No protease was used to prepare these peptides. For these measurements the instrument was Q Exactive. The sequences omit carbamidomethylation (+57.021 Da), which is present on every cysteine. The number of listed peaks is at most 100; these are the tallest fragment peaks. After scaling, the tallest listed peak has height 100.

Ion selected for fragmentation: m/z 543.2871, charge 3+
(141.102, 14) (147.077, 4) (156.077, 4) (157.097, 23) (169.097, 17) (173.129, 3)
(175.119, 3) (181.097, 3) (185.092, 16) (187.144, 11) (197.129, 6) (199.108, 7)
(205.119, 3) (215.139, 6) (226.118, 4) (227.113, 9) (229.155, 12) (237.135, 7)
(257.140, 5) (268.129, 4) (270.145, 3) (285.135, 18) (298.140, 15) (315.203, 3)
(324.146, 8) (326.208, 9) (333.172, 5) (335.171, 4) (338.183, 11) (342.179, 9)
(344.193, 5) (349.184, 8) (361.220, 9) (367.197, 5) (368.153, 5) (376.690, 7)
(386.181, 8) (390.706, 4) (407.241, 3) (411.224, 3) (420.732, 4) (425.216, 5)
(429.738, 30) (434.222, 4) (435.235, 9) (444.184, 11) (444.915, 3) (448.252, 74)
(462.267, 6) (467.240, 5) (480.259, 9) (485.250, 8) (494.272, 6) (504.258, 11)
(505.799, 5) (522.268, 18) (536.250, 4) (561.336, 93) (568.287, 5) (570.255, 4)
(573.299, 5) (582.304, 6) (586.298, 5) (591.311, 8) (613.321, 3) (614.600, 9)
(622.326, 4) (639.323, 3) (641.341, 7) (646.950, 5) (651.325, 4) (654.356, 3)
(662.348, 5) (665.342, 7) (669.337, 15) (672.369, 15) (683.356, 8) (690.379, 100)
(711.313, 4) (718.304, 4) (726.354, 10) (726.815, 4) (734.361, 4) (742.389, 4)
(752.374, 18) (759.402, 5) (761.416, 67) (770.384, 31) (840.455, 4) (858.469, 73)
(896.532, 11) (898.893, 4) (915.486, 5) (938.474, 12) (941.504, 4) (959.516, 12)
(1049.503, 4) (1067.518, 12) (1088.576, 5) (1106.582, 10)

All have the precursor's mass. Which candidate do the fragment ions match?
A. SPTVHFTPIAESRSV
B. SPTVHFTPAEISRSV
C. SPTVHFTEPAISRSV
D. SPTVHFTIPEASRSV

Answer: B
Matched fragment ions of the b and y series: 16 for A, 20 for B, 16 for C and 14 for D.

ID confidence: secure, 99%
Matched peaks:
ion	m/z
y2	205.12
y3	361.22
y4	448.25
y5	561.34
y6	690.38
y7	761.42
y8	858.47
y8 2+	429.74
y9	959.52
y9 2+	480.26
y10	1106.58
y11 2+	622.33
b2	185.09
b5	522.27
b6	669.34
b6 2+	335.17
b7	770.38
b8 2+	434.22
b9	938.47
b10	1067.52
y3-NH3	344.19
y6-H2O	672.37
y8-H2O	840.46
y8-H2O 2+	420.73
y9-H2O	941.50
y10-H2O	1088.58
y11-H2O 2+	613.32
b3-H2O	268.13
b4-H2O	367.20
b5-H2O	504.26
b6-H2O	651.33
b7-H2O	752.37
b7-H2O 2+	376.69
b8-H2O 2+	425.22
b10-H2O	1049.50
a2	157.10
a5	494.27
a6	641.34
a7	742.39
int PA-CO	141.10
int PA	169.10
int PT-H2O	181.10
int PT	199.11
int VH	237.14
int HF-CO	257.14
int TPA	270.15
int HF	285.14
int PAE	298.14
int TVH	338.18
int HFT	386.18
int PAEI	411.22
int PTVH	435.24
int TVHF	485.25
int PTVHF	582.30
int PAEISR	654.36
int PTVHFT	683.36